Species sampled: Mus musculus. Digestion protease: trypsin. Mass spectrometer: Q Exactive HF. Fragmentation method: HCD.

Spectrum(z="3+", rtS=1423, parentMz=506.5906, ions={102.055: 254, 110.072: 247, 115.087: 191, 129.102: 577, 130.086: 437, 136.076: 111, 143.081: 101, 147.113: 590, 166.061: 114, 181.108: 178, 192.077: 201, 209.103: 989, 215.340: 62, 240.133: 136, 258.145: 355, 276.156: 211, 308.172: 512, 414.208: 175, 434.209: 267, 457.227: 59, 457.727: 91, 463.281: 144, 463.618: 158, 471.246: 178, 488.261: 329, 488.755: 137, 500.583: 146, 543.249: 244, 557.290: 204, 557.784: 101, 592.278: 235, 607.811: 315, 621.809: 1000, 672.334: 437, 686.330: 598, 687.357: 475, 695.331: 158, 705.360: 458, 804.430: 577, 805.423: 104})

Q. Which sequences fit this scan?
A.
1. ARADEVRDTVEEK, probability 0.99

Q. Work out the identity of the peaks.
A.
- 147.113: y1
- 276.156: y2
- 488.261: y8++
- 414.208: b4
- 543.249: b5
- 457.227: b8++
- 557.290: b10++
- 621.809: b11++
- 686.330: b12++
- 129.102: y1-H2O
- 130.086: y1-NH3
- 258.145: y2-H2O
- 500.583: precursor-H2O+++
- 102.055: E immonium
Probably co-isolated: AHVIGTPCSK (2+), giving b2 209.103, b3 308.172, y4 434.209, y6 592.278, y7 705.360, y8 804.430